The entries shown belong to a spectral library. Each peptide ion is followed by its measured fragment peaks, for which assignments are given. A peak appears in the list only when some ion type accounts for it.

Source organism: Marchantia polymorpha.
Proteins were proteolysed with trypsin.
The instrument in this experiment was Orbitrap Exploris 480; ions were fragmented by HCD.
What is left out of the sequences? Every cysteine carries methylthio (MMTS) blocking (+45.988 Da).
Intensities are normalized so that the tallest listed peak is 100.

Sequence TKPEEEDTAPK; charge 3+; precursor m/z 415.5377
(129.102 100) "y1-H2O"
(130.086 15) "y1-NH3"
(147.113 16) "y1"
(212.139 7) "b2-H2O"
(213.123 6) "b2-NH3"
(226.155 20) "y2-H2O"
(230.150 5) "b2"
(244.165 88) "y2"
(315.202 15) "y3"
(356.145 13) "internal PEE"
(531.276 16) "y5"
(600.214 12) "internal PEEED"
(660.319 6) "y6"
(789.362 5) "y7"
(900.393 7) "y8-H2O"
Confidence in the match: 98%

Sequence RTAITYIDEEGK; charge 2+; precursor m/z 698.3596
(129.102 100) "y1-H2O"
(130.086 24) "y1-NH3"
(136.076 13) "imm(Y)"
(147.113 34) "y1"
(186.124 20) "y2-H2O"
(187.108 10) "y2-NH3"
(204.134 97) "y2"
(217.082 12) "internal DE-CO"
(229.118 7) "internal ID"
(245.077 14) "internal DE"
(315.166 32) "y3-H2O"
(333.176 27) "y3"
(344.692 5) "b6-H2O++"
(392.181 5) "internal YID"
(414.282 7) "a4"
(442.276 13) "b4"
(444.208 16) "y4-H2O"
(462.219 23) "y4"
(525.313 5) "b5-H2O"
(543.325 17) "b5"
(577.246 20) "y5"
(678.391 12) "a6"
(689.354 22) "p-H2O++"
(706.387 46) "b6"
(791.476 27) "a7"
(819.471 30) "b7"
(853.391 5) "y7"
(917.472 9) "b8-NH3"
(934.498 95) "b8"
(954.441 6) "y8"
(1035.547 15) "a9"
(1063.542 44) "b9"
(1164.588 37) "a10"
(1192.584 51) "b10"
(1221.601 8) "y11-H2O"
(1249.602 24) "b11"
Confidence in the match: 99%